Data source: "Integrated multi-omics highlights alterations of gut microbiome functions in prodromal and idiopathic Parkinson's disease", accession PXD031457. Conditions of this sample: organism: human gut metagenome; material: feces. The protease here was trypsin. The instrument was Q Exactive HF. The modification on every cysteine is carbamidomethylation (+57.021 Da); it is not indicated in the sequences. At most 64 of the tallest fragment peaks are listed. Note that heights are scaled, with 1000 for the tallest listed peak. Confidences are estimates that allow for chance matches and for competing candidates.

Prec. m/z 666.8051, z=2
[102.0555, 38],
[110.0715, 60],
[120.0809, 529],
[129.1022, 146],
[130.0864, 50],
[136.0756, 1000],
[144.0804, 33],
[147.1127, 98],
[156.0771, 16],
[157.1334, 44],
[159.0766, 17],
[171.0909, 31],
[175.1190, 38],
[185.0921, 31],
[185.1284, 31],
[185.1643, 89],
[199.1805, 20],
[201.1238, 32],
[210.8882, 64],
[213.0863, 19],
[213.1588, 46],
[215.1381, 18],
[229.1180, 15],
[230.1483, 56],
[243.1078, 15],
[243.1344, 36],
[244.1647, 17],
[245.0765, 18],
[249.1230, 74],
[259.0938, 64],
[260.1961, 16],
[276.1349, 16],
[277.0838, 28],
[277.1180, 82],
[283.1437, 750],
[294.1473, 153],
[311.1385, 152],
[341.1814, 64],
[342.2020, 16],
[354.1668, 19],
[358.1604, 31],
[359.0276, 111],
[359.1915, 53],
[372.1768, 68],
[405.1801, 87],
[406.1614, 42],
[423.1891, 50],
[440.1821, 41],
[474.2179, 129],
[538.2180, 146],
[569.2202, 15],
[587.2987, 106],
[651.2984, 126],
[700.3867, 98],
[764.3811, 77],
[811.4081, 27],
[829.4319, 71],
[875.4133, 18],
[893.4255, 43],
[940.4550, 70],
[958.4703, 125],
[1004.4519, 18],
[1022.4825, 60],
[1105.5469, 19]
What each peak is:
m/z 102.0555: imm(E)
m/z 120.0809: imm(F)
m/z 129.1022: y1-H2O
m/z 130.0864: y1-NH3
m/z 136.0756: imm(Y)
m/z 147.1127: y1
m/z 201.1238: int ID-CO
m/z 215.1381: int EL-CO
m/z 229.1180: int ID
m/z 230.1483: y2-CH4SO
m/z 243.1344: int EL
m/z 245.0765: int DE
m/z 259.0938: int EE
m/z 276.1349: y2-H2O
m/z 277.0838: int EM[+15.9949]
m/z 277.1180: y2-NH3
m/z 283.1437: a2
m/z 294.1473: y2
m/z 311.1385: b2
m/z 342.2020: int LID
m/z 354.1668: int EEL-H2O
m/z 358.1604: int IDE
m/z 359.1915: y3-CH4SO
m/z 372.1768: int EEL
m/z 405.1801: y3-H2O
m/z 406.1614: y3-NH3
m/z 423.1891: y3
m/z 440.1821: b3
m/z 474.2179: y4-CH4SO
m/z 538.2180: y4
m/z 569.2202: b4
m/z 587.2987: y5-CH4SO
m/z 651.2984: y5
m/z 700.3867: y6-CH4SO
m/z 764.3811: y6
m/z 829.4319: y7-CH4SO
m/z 875.4133: y7-H2O
m/z 893.4255: y7
m/z 958.4703: y8-CH4SO
m/z 1004.4519: y8-H2O
m/z 1022.4825: y8
m/z 1105.5469: y9-CH4SO
Plausible peptides:
* YFEELIDEM[+15.9949]K (0.99)
PTMs: oxidation on M9
Precursor mass error: +0.1 ppm
Cleavages seen: 8 of 9
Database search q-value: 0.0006
Neutral mass: 1331.596 Da